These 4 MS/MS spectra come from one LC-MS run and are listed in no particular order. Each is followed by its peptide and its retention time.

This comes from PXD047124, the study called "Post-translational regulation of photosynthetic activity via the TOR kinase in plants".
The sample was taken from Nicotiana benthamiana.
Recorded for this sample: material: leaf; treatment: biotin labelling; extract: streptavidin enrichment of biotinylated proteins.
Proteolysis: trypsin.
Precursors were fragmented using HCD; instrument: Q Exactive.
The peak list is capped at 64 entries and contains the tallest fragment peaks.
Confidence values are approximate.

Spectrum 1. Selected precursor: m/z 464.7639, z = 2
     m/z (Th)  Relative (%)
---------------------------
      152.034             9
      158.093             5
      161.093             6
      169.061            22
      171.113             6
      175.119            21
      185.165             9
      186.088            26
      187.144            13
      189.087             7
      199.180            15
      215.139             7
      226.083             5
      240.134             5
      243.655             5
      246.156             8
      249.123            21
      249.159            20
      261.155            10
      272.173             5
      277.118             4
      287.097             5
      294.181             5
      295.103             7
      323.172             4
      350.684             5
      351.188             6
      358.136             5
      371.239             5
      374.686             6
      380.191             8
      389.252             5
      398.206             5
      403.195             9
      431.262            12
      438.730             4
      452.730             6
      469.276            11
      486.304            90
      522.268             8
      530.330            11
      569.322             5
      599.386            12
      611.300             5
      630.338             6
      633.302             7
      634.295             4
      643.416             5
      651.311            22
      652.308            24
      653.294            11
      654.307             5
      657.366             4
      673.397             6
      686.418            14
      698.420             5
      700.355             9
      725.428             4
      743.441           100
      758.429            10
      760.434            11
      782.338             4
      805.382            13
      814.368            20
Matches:
1) GQGSIPLTR - very high, 99%
Explained peaks: 175.119: y1 | 389.252: y3 | 486.304: y4 | 243.655: y4++ | 599.386: y5 | 686.418: y6 | 743.441: y7 | 186.088: b2 | 371.239: y3-H2O | 469.276: y4-NH3 | 725.428: y7-H2O | 169.061: b2-NH3 | 226.083: b3-NH3 | 522.268: b6-H2O | 158.093: a2 | 187.144: int(LT-CO) | 215.139: int(LT)
RT: 14.2 min

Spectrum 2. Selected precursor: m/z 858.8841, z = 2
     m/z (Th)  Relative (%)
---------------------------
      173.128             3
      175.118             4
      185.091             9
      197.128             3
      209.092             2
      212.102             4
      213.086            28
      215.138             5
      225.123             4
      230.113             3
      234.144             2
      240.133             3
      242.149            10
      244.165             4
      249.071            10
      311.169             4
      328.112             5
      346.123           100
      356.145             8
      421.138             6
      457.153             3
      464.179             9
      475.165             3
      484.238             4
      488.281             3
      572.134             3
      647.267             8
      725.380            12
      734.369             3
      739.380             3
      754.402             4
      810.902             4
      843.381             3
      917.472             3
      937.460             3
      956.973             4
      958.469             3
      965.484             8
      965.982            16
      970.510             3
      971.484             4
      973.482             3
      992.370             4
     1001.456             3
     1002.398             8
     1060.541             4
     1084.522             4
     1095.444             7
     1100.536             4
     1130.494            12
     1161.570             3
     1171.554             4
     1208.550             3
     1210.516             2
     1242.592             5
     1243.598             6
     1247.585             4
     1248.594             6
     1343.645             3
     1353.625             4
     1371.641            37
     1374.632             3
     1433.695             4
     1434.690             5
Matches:
1) LQKPEEPDFSAEPDD - very high, 99%
Explained peaks: 249.071: y2 | 346.123: y3 | 475.165: y4 | 992.370: y9 | 242.149: b2 | 725.380: b6 | 937.460: b8 | 1084.522: b9 | 1171.554: b10 | 1242.592: b11 | 1371.641: b12 | 328.112: y3-H2O | 457.153: y4-H2O | 225.123: b2-NH3 | 1353.625: b12-H2O | 1343.645: a12 | 185.091: int(PD-CO) | 213.086: int(PD) | 356.145: int(PEE) | 484.238: int(KPEE) | 647.267: int(PDFSAE) | 1243.598: b11 isotope
RT: 23.1 min

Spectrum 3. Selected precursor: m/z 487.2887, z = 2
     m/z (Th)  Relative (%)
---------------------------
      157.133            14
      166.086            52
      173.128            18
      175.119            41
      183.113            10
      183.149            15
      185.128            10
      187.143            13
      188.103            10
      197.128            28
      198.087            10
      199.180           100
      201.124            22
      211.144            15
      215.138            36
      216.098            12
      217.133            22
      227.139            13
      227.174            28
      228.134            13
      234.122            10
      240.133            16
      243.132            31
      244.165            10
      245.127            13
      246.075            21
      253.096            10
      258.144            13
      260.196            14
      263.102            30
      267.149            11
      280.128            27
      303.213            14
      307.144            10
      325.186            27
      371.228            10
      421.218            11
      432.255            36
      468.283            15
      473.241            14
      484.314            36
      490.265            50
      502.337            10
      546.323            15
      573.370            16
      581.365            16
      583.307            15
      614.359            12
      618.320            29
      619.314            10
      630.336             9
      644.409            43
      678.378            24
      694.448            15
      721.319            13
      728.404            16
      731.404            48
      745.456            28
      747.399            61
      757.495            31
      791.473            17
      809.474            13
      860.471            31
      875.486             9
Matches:
1) LLKEPLNF - very high, 99%
Explained peaks: 166.086: y1 | 280.128: y2 | 490.265: y4 | 619.314: y5 | 747.399: y6 | 227.174: b2 | 484.314: b4 | 581.365: b5 | 694.448: b6 | 263.102: y2-NH3 | 473.241: y4-NH3 | 791.473: b7-NH3 | 199.180: a2 | 325.186: int(PLN) | 371.228: int(LKE) | 468.283: int(LKEP)
RT: 29.4 min

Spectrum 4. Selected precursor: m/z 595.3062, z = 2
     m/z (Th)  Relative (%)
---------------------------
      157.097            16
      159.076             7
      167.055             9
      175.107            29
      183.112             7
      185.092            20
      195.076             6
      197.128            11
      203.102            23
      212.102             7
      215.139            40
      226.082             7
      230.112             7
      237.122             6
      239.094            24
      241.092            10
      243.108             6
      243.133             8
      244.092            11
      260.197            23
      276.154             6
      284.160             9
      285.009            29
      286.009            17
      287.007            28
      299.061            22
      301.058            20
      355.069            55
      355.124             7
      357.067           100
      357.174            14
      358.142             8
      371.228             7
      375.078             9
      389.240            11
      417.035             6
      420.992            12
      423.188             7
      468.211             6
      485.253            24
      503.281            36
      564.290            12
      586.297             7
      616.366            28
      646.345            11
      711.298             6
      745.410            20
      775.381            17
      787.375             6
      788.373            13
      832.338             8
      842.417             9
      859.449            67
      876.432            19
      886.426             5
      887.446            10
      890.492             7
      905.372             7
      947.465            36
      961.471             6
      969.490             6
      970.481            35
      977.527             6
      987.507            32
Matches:
1) TTQNEINELK - very high, 99%
Explained peaks: 260.197: y2 | 389.240: y3 | 503.281: y4 | 616.366: y5 | 745.410: y6 | 859.449: y7 | 987.507: y8 | 203.102: b2 | 371.228: y3-H2O | 842.417: y7-NH3 | 969.490: y8-H2O | 970.481: y8-NH3 | 485.253: y8-H2O++ | 185.092: b2-H2O | 175.107: a2 | 586.297: prec-H2O++ | 357.174: int(NEI)
RT: 14.9 min